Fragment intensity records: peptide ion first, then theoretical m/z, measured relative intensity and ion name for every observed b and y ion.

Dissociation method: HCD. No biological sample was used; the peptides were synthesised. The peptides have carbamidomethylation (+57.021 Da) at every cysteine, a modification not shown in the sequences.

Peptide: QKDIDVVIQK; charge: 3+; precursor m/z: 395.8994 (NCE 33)
147.113 [49] = y1, 194.631 [2] = y3++, 244.166 [6] = y4++, 257.161 [65] = b2, 275.171 [64] = y2,
300.653 [5] = b5++, 350.187 [1] = b6++, 372.188 [21] = b3, 388.255 [100] = y3, 485.272 [9] = b4,
487.324 [76] = y4, 529.316 [21] = y9++, 586.392 [13] = y5, 600.299 [24] = b5, 699.367 [8] = b6,
701.419 [6] = y6, 814.503 [1] = y7, 929.530 [1] = y8

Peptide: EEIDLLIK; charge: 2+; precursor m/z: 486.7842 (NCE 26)
147.113 [29] = y1, 259.092 [15] = b2, 260.197 [35] = y2, 357.742 [26] = y6++, 373.281 [37] = y3,
486.365 [32] = y4, 601.392 [100] = y5, 714.476 [59] = y6, 843.519 [4] = y7

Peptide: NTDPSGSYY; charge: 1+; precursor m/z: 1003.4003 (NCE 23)
216.098 [3] = b2, 331.125 [4] = b3, 428.178 [3] = b4, 515.210 [7] = b5, 572.231 [9] = b6,
659.263 [38] = b7, 673.283 [100] = y6, 788.310 [22] = y7, 822.326 [49] = b8, 889.357 [4] = y8

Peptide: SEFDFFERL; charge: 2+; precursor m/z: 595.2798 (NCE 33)
132.102 [2] = y1, 217.082 [63] = b2, 288.203 [9] = y2, 356.195 [2] = y5++, 364.150 [4] = b3,
417.246 [13] = y3, 479.177 [3] = b4, 564.314 [35] = y4, 711.382 [72] = y5, 826.409 [64] = y6,
973.478 [100] = y7, 1102.520 [3] = y8

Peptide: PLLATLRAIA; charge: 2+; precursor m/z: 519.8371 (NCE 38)
211.144 [66] = b2, 324.228 [10] = b3, 383.253 [3] = b7++, 395.265 [2] = b4, 418.771 [3] = b8++,
430.277 [3] = y4, 543.361 [7] = y5, 644.409 [27] = y6, 715.446 [61] = y7, 765.498 [1] = b7,
828.530 [100] = y8, 836.535 [2] = b8, 941.614 [33] = y9

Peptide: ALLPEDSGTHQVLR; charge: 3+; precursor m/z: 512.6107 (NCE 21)
185.128 [21] = b2, 298.213 [11] = b3, 506.762 [1] = y9++, 571.283 [2] = y10++, 619.810 [100] = y11++,
676.352 [21] = y12++

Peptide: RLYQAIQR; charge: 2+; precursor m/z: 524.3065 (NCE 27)
175.119 [100] = y1, 270.192 [9] = b2, 303.178 [4] = y2, 316.679 [9] = b5++, 373.221 [4] = b6++,
433.256 [7] = b3, 487.299 [11] = y4, 561.314 [17] = b4, 632.352 [50] = b5, 745.436 [74] = b6,
873.494 [100] = b7, 891.505 [61] = y7

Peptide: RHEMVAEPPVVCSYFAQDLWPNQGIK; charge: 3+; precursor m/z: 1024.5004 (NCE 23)
147.113 [6] = y1, 317.218 [6] = y3, 475.729 [6] = b8++, 573.790 [6] = b10++, 623.324 [6] = b11++,
656.373 [100] = y6, 724.356 [6] = b6, 842.452 [35] = y7, 853.398 [53] = b7, 901.921 [6] = b15++,
937.440 [12] = b16++, 955.536 [12] = y8, 1001.469 [6] = b17++, 1058.983 [12] = b18++, 1070.563 [12] = y9,
1115.525 [12] = b19++, 1146.572 [12] = b10, 1198.621 [12] = y10, 1208.564 [12] = b20++, 1245.641 [12] = b11,
1269.659 [12] = y11, 1416.727 [12] = y12

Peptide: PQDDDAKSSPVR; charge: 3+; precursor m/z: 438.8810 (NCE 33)
175.119 [23] = y1, 186.124 [3] = y3++, 226.119 [14] = b2, 274.187 [1] = y2, 337.203 [6] = y6++,
341.146 [9] = b3, 371.240 [21] = y3, 372.722 [9] = y7++, 430.235 [4] = y8++, 456.173 [9] = b4,
458.272 [28] = y4, 487.749 [5] = y9++, 545.304 [100] = y5, 571.199 [19] = b5, 609.291 [4] = y11++,
642.237 [2] = b6, 673.399 [13] = y6, 744.436 [6] = y7, 859.463 [3] = y8, 974.490 [3] = y9

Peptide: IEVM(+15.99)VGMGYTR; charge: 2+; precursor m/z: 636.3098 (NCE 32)
175.119 [6] = y1, 243.134 [64] = b2, 276.167 [5] = y2, 342.202 [17] = b3, 439.230 [3] = y3,
465.712 [7] = y8++, 489.238 [13] = b4, 496.251 [19] = y4, 515.246 [6] = y9++, 588.306 [1] = b5,
627.292 [14] = y5, 684.313 [100] = y6, 783.382 [76] = y7, 930.417 [33] = y8, 1029.486 [26] = y9,
1158.528 [8] = y10